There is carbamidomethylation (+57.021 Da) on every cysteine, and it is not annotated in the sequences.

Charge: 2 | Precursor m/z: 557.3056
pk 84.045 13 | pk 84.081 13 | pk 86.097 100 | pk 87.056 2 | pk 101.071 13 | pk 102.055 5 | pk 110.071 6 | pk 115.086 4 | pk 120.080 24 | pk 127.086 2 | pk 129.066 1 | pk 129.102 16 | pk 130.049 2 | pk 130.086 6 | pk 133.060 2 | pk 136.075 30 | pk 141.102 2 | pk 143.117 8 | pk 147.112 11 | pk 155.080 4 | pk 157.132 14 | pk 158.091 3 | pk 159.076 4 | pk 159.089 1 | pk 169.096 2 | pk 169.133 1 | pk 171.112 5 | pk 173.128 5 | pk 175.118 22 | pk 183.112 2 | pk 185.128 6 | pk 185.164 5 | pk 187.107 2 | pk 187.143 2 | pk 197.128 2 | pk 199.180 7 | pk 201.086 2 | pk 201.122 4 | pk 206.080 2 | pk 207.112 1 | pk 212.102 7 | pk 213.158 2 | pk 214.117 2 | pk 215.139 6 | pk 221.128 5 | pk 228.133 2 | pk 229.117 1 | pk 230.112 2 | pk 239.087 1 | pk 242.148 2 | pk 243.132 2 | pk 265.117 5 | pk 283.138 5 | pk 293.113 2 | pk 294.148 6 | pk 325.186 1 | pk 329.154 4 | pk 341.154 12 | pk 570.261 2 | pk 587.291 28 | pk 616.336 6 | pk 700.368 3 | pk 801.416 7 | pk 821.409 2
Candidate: LAQTIPWER
ID confidence: very high
PTMs: none
Chemical formula: C51H80N14O14
Error: -1.1 ppm
Bonds covered: 5 of 8
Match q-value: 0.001
Precursor neutral mass: 1112.597 Da
Order taken from the database: L1-A2, P6-E8
Peak assignments:
86.10: immonium L/I
587.29: y4
175.12: y1
157.13: a2
84.05: immonium E-H2O
101.07: immonium Q
801.42: y6
212.10: int. QT-H2O
215.14: int. TI
294.15: y4++
185.13: b2
102.06: immonium E
700.37: y5
158.09: y1-NH3
570.26: y4-NH3
197.13: int. TI-H2O
230.11: int. QT
187.14: int. TI-CO
159.09: immonium W

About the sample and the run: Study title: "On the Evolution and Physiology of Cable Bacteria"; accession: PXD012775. Sample organism: Candidatus Electronema. The sample: material: freshwater sediment enrichment lysate. Protease: trypsin. Acquired on Q Exactive. Fragment m/z values are singly charged equivalents where a charge could be assigned, and as recorded otherwise.